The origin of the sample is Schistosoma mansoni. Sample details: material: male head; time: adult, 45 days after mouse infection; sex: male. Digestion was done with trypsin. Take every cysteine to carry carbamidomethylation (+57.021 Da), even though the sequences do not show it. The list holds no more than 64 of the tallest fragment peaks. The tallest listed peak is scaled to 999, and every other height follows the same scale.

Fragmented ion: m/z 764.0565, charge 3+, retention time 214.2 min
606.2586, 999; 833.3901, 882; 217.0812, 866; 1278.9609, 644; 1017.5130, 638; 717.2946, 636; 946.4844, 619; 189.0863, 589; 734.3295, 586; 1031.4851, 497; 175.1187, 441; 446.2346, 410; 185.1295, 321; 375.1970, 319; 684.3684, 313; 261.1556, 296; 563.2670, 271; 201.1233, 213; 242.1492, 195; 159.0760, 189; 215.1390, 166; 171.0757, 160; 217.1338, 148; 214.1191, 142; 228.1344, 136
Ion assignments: 261.16: y2+ +NK; 375.20: y3+ +N; 446.23: y4+ +A; 606.26: y5+ +C; 734.33: y6+ +Q; 833.39: y7+ +V; 946.48: y8+ +I; 1017.51: y9+ +A; 217.08: b2+ +SE; 189.09: a2+; 185.13: int(AL); 228.13: int(NL); 242.15: int(LQ)
Top candidate: SEM[Oxidation]SGNLLQALLAIVQCANNK
ID confidence: high, 90%
Close rivals: none in contention
Chemical formula: C95H164N28O33S2 | Error: +0.9 ppm | Cleavages seen: 9 of 20 | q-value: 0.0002 | Precursor neutral mass: 2289.148 Da